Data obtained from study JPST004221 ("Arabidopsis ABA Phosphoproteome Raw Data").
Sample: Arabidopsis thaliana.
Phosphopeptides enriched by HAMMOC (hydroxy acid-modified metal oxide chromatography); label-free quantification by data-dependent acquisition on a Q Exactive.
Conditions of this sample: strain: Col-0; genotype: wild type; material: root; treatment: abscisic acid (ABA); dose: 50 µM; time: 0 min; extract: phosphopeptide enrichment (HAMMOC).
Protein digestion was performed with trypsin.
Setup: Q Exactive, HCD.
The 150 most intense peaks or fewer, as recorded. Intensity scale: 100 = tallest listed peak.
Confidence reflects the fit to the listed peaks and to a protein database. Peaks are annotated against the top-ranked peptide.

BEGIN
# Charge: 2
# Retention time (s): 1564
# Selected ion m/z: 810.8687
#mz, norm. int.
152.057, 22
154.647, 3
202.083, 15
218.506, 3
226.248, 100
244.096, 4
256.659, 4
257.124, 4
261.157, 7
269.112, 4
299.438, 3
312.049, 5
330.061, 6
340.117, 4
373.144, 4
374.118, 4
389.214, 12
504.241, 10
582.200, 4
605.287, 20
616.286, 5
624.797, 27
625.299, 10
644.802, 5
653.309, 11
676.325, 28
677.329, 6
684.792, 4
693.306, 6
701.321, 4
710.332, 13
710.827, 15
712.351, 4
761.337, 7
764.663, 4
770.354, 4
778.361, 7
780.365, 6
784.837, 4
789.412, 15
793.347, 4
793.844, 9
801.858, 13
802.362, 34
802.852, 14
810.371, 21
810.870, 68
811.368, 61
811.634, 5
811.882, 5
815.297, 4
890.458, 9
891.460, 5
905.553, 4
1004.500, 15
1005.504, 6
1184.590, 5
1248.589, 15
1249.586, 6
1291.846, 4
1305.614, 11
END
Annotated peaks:
- y2, 261.157
- y4, 389.214
- y5, 504.241
- y6, 605.287
- y7, 676.325
- y8, 789.412
- y9, 890.458
- y10, 1004.500
- y12, 1248.589
- y12(2+), 624.797
- y13, 1305.614
- y13(2+), 653.309
- y14(2+), 710.332
- b2, 202.083
- b4, 373.144
- y12-CH4SO, 1184.590
- y12-NH3(2+), 616.286
- y13-NH3(2+), 644.802
- y14-H2O(2+), 701.321
- b8-NH3, 815.297
- prec-H2O(2+), 801.858
- prec-NH3(2+), 802.362
- prec(2+), 810.870
- y12(2+) M+1, 625.299
- y7 M+1, 677.329
- prec(2+) M+1, 811.368
- y9 M+1, 891.460
- y10 M+1, 1005.504
- y12 M+1, 1249.586
ID: SNNGPM(ox)NTLATDGANK
Confidence: 0.99
Mods: oxidation on M6
Elemental formula: C63H105N21O27S
Calculated monoisotopic mass: 1619.7209 Da
Share of listed intensity explained: 60%
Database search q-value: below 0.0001
Residues the ladder does not order: S1-N2, P5-M6, G13-A14, N15-K16